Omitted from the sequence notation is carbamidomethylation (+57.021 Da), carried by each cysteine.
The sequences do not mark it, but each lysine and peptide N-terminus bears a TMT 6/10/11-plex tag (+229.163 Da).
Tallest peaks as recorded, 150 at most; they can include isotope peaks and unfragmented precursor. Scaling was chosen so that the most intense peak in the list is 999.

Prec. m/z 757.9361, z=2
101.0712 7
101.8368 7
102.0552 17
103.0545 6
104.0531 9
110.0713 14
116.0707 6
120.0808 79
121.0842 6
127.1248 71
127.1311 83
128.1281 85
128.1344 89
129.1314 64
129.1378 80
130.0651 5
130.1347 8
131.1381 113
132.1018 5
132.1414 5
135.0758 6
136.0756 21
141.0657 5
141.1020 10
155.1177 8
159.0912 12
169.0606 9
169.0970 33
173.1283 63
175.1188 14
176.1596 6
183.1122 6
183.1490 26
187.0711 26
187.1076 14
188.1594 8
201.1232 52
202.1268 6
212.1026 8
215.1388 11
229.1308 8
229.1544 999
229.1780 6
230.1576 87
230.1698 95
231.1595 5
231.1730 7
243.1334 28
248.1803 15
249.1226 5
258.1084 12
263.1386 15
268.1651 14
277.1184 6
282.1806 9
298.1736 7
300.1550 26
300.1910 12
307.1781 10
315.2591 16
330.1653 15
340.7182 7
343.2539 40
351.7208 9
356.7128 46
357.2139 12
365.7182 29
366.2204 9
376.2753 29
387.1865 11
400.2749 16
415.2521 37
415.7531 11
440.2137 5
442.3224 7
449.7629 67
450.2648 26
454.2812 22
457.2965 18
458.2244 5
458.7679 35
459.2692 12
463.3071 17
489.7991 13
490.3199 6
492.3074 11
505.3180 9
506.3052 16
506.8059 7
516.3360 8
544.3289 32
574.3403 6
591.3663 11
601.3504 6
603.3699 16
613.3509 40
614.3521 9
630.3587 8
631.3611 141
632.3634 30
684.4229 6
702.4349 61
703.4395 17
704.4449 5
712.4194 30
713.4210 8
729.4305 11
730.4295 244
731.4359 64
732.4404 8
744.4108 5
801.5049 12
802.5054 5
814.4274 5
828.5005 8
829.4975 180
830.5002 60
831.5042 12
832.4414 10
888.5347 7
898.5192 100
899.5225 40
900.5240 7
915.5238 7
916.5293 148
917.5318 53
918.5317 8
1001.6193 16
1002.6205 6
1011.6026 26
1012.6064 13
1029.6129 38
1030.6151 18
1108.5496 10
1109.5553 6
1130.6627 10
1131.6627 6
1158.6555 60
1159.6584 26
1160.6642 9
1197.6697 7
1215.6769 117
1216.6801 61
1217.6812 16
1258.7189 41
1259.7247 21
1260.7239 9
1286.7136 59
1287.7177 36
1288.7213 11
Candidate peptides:
- LGGSSVVSLEGAPL (confidence 0.99)
Modifications: only the fixed ones; Chemical formula: C64[13C]4H116N15[15N]O22; Calculated mass: 1513.8555 Da; Precursor error: +1.4 ppm; Explained intensity: 83%; Backbone bonds with an ion: 13 of 13; Protein: Cofilin 1 (CFL1, I3JDA8); Protein positions: 137-150; Species: Oreochromis niloticus; Measured neutral mass: 1513.858 Da; Order not shown by the fragments: none
Matched peaks: 102.0552: imm E | 127.1248: tag reporter | 127.1311: tag reporter | 128.1281: tag reporter | 128.1344: tag reporter | 129.1314: tag reporter | 129.1378: tag reporter | 130.1347: tag reporter | 131.1381: tag reporter | 132.1018: y1 | 132.1414: tag reporter isotope | 141.1020: int AP-CO | 169.0606: int EG-H2O | 169.0970: int AP | 173.1283: int SL-CO | 183.1122: int SL-H2O | 187.0711: int EG | 187.1076: int SV | 201.1232: int SL | 202.1268: int SL isotope | 215.1388: int LE-CO | 229.1544: y2 | 230.1576: y2 isotope | 230.1698: tag ion | 231.1595: y2 2nd isotope | 231.1730: tag ion isotope | 243.1334: int LE | 258.1084: int EGA | 282.1806: y3-H2O | 300.1550: int LEG | 300.1910: y3 | 315.2591: a1 | 330.1653: int SLE | 343.2539: b1 | 387.1865: int SLEG | 400.2749: b2 | 457.2965: b3 | 516.3360: a4 | 544.3289: b4 | 603.3699: a5 | 613.3509: b5-H2O | 614.3521: b5-H2O isotope | 631.3611: b5 | 632.3634: b5 isotope | 702.4349: a6 | 703.4395: a6 isotope | 704.4449: a6 2nd isotope | 712.4194: b6-H2O | 713.4210: b6-H2O isotope | 730.4295: b6 | 731.4359: b6 isotope | 732.4404: b6 2nd isotope | 801.5049: a7 | 802.5054: a7 isotope | 829.4975: b7 | 830.5002: b7 isotope | 831.5042: b7 2nd isotope | 888.5347: a8 | 898.5192: b8-H2O | 899.5225: b8-H2O isotope | 900.5240: b8-H2O 2nd isotope | 916.5293: b8 | 917.5318: b8 isotope | 918.5317: b8 2nd isotope | 1001.6193: a9 | 1002.6205: a9 isotope | 1011.6026: b9-H2O | 1012.6064: b9-H2O isotope | 1029.6129: b9 | 1030.6151: b9 isotope | 1130.6627: a10 | 1131.6627: a10 isotope | 1158.6555: b10 | 1159.6584: b10 isotope | 1160.6642: b10 2nd isotope | 1197.6697: b11-H2O | 1215.6769: b11 | 1216.6801: b11 isotope | 1217.6812: b11 2nd isotope | 1258.7189: a12 | 1259.7247: a12 isotope | 1260.7239: a12 2nd isotope | 1286.7136: b12 | 1287.7177: b12 isotope | 1288.7213: b12 2nd isotope

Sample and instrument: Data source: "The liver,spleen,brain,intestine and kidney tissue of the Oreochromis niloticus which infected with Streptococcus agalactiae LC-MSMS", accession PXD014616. The sample comes from Oreochromis niloticus niloticus. Conditions of this sample: fraction: 10. Enzyme: trypsin. Recorded with HCD fragmentation (instrument: Q Exactive).